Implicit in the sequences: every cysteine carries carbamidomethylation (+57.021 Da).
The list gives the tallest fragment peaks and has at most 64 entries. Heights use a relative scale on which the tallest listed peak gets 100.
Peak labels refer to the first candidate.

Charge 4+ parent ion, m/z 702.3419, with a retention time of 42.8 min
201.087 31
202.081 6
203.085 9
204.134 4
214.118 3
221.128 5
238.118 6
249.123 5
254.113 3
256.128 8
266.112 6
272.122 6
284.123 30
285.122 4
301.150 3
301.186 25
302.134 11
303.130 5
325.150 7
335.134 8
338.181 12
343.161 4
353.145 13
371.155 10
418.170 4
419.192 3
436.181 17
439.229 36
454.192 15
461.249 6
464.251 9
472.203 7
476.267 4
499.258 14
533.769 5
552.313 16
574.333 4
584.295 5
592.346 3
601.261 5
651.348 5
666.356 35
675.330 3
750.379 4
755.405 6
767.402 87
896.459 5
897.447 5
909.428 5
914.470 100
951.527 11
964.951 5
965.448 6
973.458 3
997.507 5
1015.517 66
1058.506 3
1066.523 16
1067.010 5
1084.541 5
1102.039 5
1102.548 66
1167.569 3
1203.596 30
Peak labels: 338.181 y2+; 439.229 y3+; 552.313 y4+; 666.356 y5+; 767.402 y6+; 914.470 y7+; 1015.517 y8+; 1102.548 y9+; 1203.596 y10+; 750.379 y6-NH3+; 896.459 y7-H2O+; 897.447 y7-NH3+; 997.507 y8-H2O+; 499.258 y8-H2O++; 1084.541 y9-H2O+; 201.087 internal EA; 221.128 internal TF-CO; 249.123 internal TF; 284.123 internal EAT-H2O; 302.134 internal EAT
Matches:
- AKWDTANN[+0.9840]PLYKEATSTFTNITYR (45%)
- AKWDTAN[+0.9840]NPLYKEATSTFTNITYR (35%)
Too few site-determining ions to place the modification firmly.

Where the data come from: The origin of the sample is Homo sapiens. Recorded for this sample: clinical group: rheumatoid arthritis; material: CD56+ NK cells; method: LC-MS/MS Q Exactive. Enzymatic digestion was performed using trypsin. Note that fragmentation was by HCD.